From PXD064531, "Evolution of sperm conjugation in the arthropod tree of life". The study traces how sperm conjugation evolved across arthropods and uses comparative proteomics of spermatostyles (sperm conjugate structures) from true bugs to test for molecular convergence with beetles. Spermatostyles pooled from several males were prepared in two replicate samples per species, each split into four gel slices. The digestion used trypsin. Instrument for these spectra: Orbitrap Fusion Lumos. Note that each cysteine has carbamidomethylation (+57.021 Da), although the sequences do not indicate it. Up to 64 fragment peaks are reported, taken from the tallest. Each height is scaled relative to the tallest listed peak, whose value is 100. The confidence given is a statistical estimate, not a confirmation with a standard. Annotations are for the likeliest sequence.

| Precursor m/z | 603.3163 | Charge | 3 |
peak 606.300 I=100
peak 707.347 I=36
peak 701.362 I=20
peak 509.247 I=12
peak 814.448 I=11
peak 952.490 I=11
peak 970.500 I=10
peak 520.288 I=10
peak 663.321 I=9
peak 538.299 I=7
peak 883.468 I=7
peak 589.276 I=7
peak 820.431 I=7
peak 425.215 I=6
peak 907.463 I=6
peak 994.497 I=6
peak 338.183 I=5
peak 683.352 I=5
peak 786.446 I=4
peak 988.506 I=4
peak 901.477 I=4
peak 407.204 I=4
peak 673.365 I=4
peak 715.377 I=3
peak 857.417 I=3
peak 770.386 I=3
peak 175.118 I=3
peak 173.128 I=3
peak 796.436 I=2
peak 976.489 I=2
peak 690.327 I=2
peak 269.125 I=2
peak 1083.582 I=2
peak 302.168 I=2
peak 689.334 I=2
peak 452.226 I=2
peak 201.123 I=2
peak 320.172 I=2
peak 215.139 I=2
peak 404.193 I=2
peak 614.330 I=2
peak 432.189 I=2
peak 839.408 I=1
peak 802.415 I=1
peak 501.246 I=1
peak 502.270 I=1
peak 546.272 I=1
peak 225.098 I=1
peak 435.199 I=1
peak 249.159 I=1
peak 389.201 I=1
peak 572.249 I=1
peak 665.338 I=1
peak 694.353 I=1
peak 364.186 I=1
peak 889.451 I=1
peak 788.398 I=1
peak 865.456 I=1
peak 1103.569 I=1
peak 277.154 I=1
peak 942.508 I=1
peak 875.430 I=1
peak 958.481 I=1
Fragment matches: a(2) = 173.128; y(1) = 175.118; b(2) = 201.123; internal IT = 215.139; internal HS = 225.098; internal IY-CO = 249.159; internal PGN = 269.125; internal IY = 277.154; b(3)-H2O = 320.172; b(3) = 338.183; internal SIY = 364.186; internal SSIT = 389.201; b(4)-H2O = 407.204; b(4) = 425.215; internal PGNY = 432.189; y(3)-NH3 = 435.199; y(3) = 452.226; internal HSIY = 501.246; y(4) = 509.247; b(5)-H2O = 520.288; b(5) = 538.299; y(5)-NH3 = 589.276; y(5) = 606.300; a(6) = 673.365; b(6)-H2O = 683.352; y(6)-H2O = 689.334; y(6)-NH3 = 690.327; b(6) = 701.362; y(6) = 707.347; a(7) = 786.446; b(7)-H2O = 796.436; y(7)-H2O = 802.415; b(7) = 814.448; y(7) = 820.431; b(8)-H2O = 883.468; y(8)-H2O = 889.451; b(8) = 901.477; y(8) = 907.463; b(9)-H2O = 970.500; y(9)-H2O = 976.489; b(9) = 988.506; y(9) = 994.497; b(10)-H2O = 1083.582
Ranked matches:
* VTHSIYLSSITPGNYR - 0.99
Modified residues: none; Molecular formula: C81H126N22O25; Backbone bonds with an ion: 13 of 15; Source protein: Uncharacterized protein (g.16397, A0A1B6FN05); Residues: 52-67; Measured neutral mass: 1806.927 Da; Order not fixed by the main ion series: V1-T2, N14-Y15